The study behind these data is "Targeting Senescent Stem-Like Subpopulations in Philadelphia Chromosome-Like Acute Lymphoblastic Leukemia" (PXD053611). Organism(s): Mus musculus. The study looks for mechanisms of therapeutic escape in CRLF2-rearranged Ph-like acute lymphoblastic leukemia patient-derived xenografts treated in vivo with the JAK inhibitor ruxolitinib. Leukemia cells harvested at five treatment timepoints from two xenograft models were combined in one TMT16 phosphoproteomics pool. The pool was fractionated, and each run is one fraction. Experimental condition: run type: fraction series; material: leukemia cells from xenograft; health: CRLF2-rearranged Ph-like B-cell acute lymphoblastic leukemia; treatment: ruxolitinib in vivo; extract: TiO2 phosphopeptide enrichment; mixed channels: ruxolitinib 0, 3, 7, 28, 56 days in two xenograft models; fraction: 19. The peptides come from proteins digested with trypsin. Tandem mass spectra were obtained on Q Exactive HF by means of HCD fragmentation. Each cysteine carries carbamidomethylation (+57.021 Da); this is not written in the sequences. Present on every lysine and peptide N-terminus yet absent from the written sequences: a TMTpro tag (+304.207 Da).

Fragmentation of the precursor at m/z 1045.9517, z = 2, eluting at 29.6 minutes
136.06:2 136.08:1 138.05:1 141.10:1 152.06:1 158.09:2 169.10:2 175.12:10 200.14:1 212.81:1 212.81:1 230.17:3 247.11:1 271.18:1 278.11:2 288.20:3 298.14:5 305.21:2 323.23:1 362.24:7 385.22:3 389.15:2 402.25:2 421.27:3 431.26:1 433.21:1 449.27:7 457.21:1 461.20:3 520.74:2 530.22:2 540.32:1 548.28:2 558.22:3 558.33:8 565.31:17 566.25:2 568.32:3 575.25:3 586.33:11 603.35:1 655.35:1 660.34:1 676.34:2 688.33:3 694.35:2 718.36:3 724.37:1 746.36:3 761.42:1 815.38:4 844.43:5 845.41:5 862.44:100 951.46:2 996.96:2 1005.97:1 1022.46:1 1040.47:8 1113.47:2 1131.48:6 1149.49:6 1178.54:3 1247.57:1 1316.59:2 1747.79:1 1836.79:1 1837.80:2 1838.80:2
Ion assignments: 175.12 -> y_1 +R, 288.20 -> y_2 +L, 402.25 -> y_3 +N, 565.31 -> y_4 +Y, 694.35 -> y_5 +E, 862.44 -> y_7 +PA, 1178.54 -> y_11, 362.24 -> b_1 +G, 449.27 -> b_2 +S, 586.33 -> b_3 +H, 746.36 -> b_4 +C, 158.09 -> y_1-NH3, 271.18 -> y_2-NH3, 385.22 -> y_3-NH3, 548.28 -> y_4-NH3, 676.34 -> y_5-H2O, 844.43 -> y_7-H2O, 845.41 -> y_7-NH3, 1247.57 -> y_12-H3PO4, 431.26 -> b_2-H2O, 568.32 -> b_3-H2O, 815.38 -> b_5-H3PO4, 1131.48 -> b_9-H3PO4, 566.25 -> b_9-H3PO4²⁺, 421.27 -> a_2, 558.33 -> a_3, 718.36 -> a_4, 996.96 -> parent-H3PO4²⁺, 141.10 -> int(PA-CO), 169.10 -> int(PA), 278.11 -> int(YN), 298.14 -> int(PAE), 461.20 -> int(PAEY), 575.25 -> int(PAEYN), 688.33 -> int(PAEYNL), 136.08 -> Y immonium, 305.21 -> intact tag
Shortlist:
1. GSHCS(+79.97)GSGDPAEYNLR [98%]
Modified residues: phosphorylation on S5 | Elemental formula: C76[13C]7H129N24[15N]2O33PS | Precursor mass error: +1.9 ppm | Share of listed intensity explained: 80% | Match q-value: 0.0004 | Measured neutral mass: 2089.889 Da | Order not shown by the fragments: G6-D9, P10-A11